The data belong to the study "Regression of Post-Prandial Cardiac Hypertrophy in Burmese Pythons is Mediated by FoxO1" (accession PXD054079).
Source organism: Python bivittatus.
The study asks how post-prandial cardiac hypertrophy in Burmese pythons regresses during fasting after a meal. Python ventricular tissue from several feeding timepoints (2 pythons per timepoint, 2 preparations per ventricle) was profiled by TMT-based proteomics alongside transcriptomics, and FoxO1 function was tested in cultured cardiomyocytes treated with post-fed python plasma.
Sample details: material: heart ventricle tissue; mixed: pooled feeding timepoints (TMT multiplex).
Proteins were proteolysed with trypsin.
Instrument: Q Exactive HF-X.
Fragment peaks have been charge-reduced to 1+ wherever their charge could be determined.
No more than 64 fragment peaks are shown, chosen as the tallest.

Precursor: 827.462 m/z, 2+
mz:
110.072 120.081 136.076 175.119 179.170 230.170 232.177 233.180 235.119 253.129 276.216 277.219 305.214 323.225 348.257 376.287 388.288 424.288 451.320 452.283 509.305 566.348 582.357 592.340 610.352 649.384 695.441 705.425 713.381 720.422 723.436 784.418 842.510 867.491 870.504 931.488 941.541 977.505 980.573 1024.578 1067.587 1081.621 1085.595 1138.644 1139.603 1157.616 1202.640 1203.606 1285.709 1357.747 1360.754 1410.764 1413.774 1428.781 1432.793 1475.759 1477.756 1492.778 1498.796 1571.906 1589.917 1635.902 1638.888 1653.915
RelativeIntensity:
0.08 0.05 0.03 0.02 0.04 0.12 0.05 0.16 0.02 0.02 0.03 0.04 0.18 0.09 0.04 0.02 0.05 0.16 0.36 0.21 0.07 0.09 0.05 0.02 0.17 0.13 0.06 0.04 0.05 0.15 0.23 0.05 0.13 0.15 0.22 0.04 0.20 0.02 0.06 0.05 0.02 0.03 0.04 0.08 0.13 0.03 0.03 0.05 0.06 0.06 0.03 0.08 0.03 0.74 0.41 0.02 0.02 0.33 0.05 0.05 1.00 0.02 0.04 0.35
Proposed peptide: [+304.2071]-FGTLFAM[+15.9949]DK[+304.2071]
Chance of being right: 99%
Other possibilities: -
Modified residues: a TMTpro tag on the N-terminus, oxidation on M7 and a TMTpro tag on K9 | Elemental formula: C64[13C]14H122N12[15N]4O20S | Monoisotopic mass: 1652.9093 Da | Share of listed intensity explained: 48% | Species: Python bivittatus
Identified fragments:
* 120.081 = imm. F
* 305.214 = tag ion
* 424.288 = a1
* 451.320 = y1
* 452.283 = b1
* 509.305 = b2
* 566.348 = y2
* 582.357 = a3
* 592.340 = b3-H2O
* 610.352 = b3
* 649.384 = y3-CH4SO
* 695.441 = a4
* 705.425 = b4-H2O
* 713.381 = y3
* 720.422 = y4-CH4SO
* 723.436 = b4
* 784.418 = y4
* 842.510 = a5
* 867.491 = y5-CH4SO
* 870.504 = b5
* 931.488 = y5
* 941.541 = b6
* 980.573 = y6-CH4SO
* 1024.578 = b7-CH4SO
* 1081.621 = y7-CH4SO
* 1138.644 = y8-CH4SO
* 1139.603 = b8-CH4SO
* 1202.640 = y8
* 1203.606 = b8
* 1653.915 = prec